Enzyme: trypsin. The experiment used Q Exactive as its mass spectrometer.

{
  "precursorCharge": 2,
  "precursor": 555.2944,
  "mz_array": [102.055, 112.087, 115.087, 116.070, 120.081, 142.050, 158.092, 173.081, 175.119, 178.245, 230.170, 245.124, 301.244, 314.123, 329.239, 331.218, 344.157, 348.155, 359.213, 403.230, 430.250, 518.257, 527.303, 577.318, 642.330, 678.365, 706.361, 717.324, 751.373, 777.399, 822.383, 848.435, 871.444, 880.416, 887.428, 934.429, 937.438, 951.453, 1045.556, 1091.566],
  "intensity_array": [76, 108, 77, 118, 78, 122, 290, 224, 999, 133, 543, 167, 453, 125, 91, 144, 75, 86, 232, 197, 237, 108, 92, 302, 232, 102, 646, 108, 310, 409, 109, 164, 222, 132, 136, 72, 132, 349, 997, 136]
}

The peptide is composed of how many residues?
Number of residues: 8.

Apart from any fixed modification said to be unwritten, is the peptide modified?
Yes, it is modified: a TMT 6/10/11-plex tag on the N-terminus.

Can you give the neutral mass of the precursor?
1108.574 Da; that is (m/z − 1.00728) times 2.

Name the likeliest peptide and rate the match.
[TMT6plex]-EAFEAASR
Confidence: 0.99
Alternatives: none in contention

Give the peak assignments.
102.055: imm E; 112.087: imm R-17; 120.081: imm F; 158.092: y1-17; 175.119: y1; 230.170: tag ion; 245.124: y2-17; 331.218: a1; 348.155: internal AFE; 359.213: b1; 430.250: b2; 577.318: b3; 678.365: a4; 706.361: b4; 751.373: y7; 777.399: b5; 848.435: b6

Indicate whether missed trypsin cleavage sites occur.
It has none.

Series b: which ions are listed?
b1, b2, b3, b4, b5 and b6.